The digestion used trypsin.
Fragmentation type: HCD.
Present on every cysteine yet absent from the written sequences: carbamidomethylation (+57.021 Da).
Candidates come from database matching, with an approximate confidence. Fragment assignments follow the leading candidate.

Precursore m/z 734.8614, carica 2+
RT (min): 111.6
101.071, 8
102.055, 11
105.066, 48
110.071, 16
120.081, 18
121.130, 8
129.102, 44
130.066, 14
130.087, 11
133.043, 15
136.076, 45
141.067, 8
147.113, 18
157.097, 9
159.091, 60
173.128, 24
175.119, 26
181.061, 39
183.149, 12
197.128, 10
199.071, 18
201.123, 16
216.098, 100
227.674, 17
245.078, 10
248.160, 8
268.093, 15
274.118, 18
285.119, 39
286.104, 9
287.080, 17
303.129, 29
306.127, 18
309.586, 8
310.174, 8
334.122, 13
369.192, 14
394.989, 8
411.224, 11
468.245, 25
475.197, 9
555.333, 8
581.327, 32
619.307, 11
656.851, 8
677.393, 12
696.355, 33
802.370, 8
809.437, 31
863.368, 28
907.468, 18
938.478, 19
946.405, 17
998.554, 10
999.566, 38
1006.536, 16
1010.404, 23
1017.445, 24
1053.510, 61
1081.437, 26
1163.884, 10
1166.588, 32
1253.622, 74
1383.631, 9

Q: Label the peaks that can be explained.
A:
101.071 → Q immonium
102.055 → E immonium
129.102 → y1-H2O
130.087 → y1-NH3
136.076 → Y immonium
147.113 → y1
173.128 → internal SI-CO
199.071 → b2-NH3
201.123 → internal SI
216.098 → b2
245.078 → internal DE
285.119 → b3-H2O
286.104 → b3-NH3
303.129 → b3
310.174 → y2
411.224 → y3
468.245 → y4
581.327 → y5
696.355 → y6
809.437 → y7
938.478 → y8
1053.510 → y9
1166.588 → y10
1253.622 → y11

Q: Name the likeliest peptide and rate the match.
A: SQSIDEIDIGTYK (99%)

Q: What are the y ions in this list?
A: y1, y2, y3, y4, y5, y6, y7, y8, y9, y10 and y11.

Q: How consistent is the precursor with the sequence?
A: We calculate m/z 734.8619, so the error is -0.7 ppm.

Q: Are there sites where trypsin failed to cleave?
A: The peptide contains none.